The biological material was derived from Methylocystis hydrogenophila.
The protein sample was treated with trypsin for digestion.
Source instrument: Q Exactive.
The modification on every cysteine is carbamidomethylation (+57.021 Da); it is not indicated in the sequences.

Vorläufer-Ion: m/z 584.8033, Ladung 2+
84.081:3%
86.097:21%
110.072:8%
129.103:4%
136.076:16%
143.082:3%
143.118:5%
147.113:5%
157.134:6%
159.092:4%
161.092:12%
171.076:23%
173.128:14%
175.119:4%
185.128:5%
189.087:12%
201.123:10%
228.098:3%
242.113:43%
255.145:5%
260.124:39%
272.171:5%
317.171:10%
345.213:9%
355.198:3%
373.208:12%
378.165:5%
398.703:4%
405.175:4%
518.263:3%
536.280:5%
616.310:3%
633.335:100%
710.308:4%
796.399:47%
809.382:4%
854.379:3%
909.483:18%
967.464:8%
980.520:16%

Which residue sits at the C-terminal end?
Arginine, i.e. R.

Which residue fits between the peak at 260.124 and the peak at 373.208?
Observed difference: 113.084. Matching residue: leucine or isoleucine (L/I). Residue mass: 113.084.

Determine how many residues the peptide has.
The peptide has 10 residues.

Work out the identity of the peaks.
86.097 = imm. L/I, 136.076 = imm. Y, 157.134 = internal AL-CO, 161.092 = a2, 171.076 = b2-H2O, 175.119 = y1, 185.128 = internal AL, 189.087 = b2, 242.113 = b3-H2O, 255.145 = y2-NH3, 260.124 = b3, 272.171 = y2, 317.171 = y5(2+), 345.213 = a4, 355.198 = b4-H2O, 373.208 = b4, 398.703 = y6(2+), 518.263 = b5-H2O, 616.310 = y5-NH3, 796.399 = y6, 909.483 = y7, 980.520 = y8

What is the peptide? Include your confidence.
#1 TSALYPTYPR (confident)